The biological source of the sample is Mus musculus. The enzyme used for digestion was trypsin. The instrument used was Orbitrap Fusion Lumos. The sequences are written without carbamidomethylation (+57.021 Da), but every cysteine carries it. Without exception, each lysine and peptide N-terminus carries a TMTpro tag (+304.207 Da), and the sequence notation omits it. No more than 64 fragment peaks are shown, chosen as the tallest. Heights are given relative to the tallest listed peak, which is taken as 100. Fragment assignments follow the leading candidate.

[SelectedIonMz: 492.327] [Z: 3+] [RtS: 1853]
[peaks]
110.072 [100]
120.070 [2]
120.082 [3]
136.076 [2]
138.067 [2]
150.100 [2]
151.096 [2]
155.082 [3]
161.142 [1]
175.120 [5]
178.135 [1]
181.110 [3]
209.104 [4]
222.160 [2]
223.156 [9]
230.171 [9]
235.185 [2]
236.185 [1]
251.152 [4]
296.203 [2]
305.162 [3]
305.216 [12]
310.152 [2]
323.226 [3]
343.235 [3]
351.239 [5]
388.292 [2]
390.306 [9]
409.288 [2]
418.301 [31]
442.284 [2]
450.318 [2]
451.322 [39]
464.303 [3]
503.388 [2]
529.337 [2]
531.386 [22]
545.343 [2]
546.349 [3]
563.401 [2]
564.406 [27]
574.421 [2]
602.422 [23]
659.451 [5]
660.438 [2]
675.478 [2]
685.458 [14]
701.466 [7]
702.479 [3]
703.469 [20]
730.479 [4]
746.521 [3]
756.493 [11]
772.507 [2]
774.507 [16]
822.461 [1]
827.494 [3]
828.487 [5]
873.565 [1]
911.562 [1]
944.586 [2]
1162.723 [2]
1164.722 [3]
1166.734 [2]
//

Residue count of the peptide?
The peptide is 8 residues long.

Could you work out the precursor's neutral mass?
Taking the proton mass 1.00728 off the m/z and then multiplying by 3 gives 1473.959 Da.

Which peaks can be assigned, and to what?
y1 451.322
y2 564.406
y3 701.466
y3(2+) 351.239
y4 772.507
y6 944.586
y7(2+) 529.337
b1 418.301
b2 531.386
b3 602.422
b4 703.469
b5 774.507
b6 911.562
b4-H2O 685.458
b5-H2O 756.493
a1 390.306
a2 503.388
a3 574.421
a4 675.478
internal AH-CO 181.110
internal AH 209.104
internal HI-CO 223.156
internal HI 251.152
internal TAH 310.152
imm. H 110.072
cleaved tag 305.216

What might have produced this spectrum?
{"IIATAHIK": "99%"}